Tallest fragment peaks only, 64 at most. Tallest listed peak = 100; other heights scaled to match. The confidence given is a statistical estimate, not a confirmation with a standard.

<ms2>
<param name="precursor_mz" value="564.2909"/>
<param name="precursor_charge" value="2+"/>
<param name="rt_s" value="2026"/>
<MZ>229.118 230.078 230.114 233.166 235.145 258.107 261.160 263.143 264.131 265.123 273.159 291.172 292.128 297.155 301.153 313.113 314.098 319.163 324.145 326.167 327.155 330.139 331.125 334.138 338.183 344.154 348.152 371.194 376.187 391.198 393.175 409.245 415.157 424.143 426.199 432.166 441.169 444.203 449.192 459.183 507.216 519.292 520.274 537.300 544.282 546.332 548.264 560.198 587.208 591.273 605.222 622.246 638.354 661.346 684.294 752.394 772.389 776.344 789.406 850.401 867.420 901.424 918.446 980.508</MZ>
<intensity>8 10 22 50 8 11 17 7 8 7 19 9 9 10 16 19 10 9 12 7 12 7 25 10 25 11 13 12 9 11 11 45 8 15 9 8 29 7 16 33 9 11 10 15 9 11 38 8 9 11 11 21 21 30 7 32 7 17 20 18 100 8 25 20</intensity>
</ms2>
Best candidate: FLDNTQYVK, 99%
Chemical formula: C52H78N12O16
Calculated mass: 1126.5659 Da
Precursor error: +1.2 ppm
Intensity explained: 45%
Bonds covered: 6 of 8
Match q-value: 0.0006
Precursor neutral mass: 1126.567 Da
Interpreted peaks: {"867.420": "y7", "233.166": "a2", "409.245": "y3", "459.183": "int(DNTQ)", "752.394": "y6", "331.125": "int(DNT)", "638.354": "y5", "980.508": "y8", "313.113": "int(DNT-H2O)", "850.401": "y7-NH3", "261.160": "b2", "537.300": "y4", "344.154": "int(NTQ)", "391.198": "int(QYV)", "519.292": "y4-H2O", "591.273": "b5", "393.175": "int(TQY)", "520.274": "y4-NH3", "376.187": "b3"}

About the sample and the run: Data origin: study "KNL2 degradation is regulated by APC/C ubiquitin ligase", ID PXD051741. Taxon: Arabidopsis thaliana. Sample details: extract: IgG bead affinity purification, in-gel tryptic digest. Digestion of the proteins employed trypsin. Instrument of acquisition: maXis.